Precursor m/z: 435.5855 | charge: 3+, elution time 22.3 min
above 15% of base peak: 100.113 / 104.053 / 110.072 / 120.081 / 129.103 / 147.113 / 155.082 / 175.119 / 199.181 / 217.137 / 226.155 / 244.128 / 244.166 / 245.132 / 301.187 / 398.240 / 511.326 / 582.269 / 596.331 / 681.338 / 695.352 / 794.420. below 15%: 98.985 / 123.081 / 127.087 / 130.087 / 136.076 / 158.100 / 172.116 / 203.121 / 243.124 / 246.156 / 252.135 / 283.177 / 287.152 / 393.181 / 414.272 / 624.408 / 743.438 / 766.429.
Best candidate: IFRYDVIPGPK
Assignment confidence: high, 99%
Mods: none; Error: +4.4 ppm; Intensity explained: 66%; Neutral mass: 1303.735 Da
Ions assigned: 120.081 is immonium F | 127.087 is PG-CO internal | 129.103 is y1-H2O | 130.087 is y1-NH3 | 136.076 is immonium Y | 147.113 is y1 | 155.082 is PG internal | 226.155 is y2-H2O | 244.166 is y2 | 252.135 is PGP internal | 283.177 is y3-H2O | 301.187 is y3 | 398.240 is y4 | 511.326 is y5 | 582.269 is FRYD internal | 596.331 is y10^2 | 695.352 is b5 | 766.429 is a6 | 794.420 is b6

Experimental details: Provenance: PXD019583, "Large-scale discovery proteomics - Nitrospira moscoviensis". Material from Nitrospira moscoviensis was analysed. Experimental condition: strain: M-1; genome: NZ_CP011801.1; material: cells; medium: NOB mineral salts medium with nitrite; setting: membrane bioreactor, steady state; extract: membrane protein fraction (DDM solubilised). Digestion of the proteins employed trypsin. Instrument = Q Exactive.